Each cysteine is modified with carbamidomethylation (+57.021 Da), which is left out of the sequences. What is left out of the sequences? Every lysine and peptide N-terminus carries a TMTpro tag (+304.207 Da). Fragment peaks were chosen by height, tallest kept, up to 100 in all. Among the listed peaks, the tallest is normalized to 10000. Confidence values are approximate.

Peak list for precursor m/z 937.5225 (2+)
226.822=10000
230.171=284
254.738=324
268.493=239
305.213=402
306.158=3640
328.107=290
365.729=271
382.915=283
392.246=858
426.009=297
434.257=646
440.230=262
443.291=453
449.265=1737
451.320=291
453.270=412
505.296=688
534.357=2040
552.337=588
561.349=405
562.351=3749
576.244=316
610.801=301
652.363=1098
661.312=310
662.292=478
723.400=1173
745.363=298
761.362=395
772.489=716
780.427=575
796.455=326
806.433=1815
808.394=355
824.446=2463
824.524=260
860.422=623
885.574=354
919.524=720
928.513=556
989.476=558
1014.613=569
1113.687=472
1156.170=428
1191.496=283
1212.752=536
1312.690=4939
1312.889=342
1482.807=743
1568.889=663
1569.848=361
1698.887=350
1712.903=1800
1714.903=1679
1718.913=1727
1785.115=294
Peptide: SGIPLLEVVSGPDMR
Estimated confidence: 0.99
PTMs: only the fixed ones | Intensity explained: 44% | Cleavages seen: 9 of 14 | Protein match: Aspartyl/glutamyl-tRNA(Asn/Gln) amidotransferase subunit B (gatB, P61341) | Species: Bdellovibrio bacteriovorus | Precursor neutral mass: 1873.030 Da | Residues the ladder does not order: P4-L5, S10-D13, M14-R15
Peak assignments: 306.16 is y2, 662.29 is y6, 761.36 is y7, 860.42 is y8, 989.48 is y9, 1312.69 is y12, 1482.81 is y14, 392.25 is b1, 449.27 is b2, 562.35 is b3, 772.49 is b5, 885.57 is b6, 1014.61 is b7, 1113.69 is b8, 1212.75 is b9, 1568.89 is b13, 534.36 is a3, 928.51 is parent-18^2+, 453.27 is internal-PLLE, 552.34 is internal-PLLEV, 305.21 is cleaved tag

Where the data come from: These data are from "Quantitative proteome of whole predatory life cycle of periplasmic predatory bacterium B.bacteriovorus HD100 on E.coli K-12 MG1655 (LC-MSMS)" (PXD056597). This sample is of Bdellovibrio bacteriovorus HD100 origin. Conditions of this sample: strain: HD100 and K-12 MG1655; material: cell pellet; genotype: wild type; medium: Ca/HEPES buffer. Digestion protease: trypsin. Instrument used: Orbitrap Fusion Lumos.